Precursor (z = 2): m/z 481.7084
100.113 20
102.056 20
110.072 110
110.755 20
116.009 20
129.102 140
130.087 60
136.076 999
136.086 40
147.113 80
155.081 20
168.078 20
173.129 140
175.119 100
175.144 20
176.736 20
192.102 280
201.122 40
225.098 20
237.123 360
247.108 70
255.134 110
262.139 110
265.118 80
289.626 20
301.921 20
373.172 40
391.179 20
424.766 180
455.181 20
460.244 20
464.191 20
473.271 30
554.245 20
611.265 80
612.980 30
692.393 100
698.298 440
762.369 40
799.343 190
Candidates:
1. YTSGYEDK (confident)
Theoretical neutral mass: 961.4029 Da | Precursor mass error: -0.7 ppm | Bond coverage: 7 of 7 | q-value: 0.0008 | From protein: Actin-binding LIM protein 1 (Ablim1, Q8K4G5) | Position in protein: 454-461 | Taxon: Mus musculus | Measured neutral mass: 961.402 Da | Peptide ends: one end was not made by the enzyme | Order not fixed by the main ion series: none
Fragment annotation: immonium Y 136.076 | y6 698.298 | a2 237.123 | y7 799.343 | y1-H2O 129.102 | y2 262.139 | y1 147.113 | b2 265.118 | y5 611.265 | b2-H2O 247.108 | y1-NH3 130.087 | y3-H2O 373.172 | immonium E 102.056 | y3 391.179 | y4 554.245

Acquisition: The specimen is from Mus musculus. Conditions of this sample: material: brain. The proteins had been digested by trypsin. Measured on Q Exactive.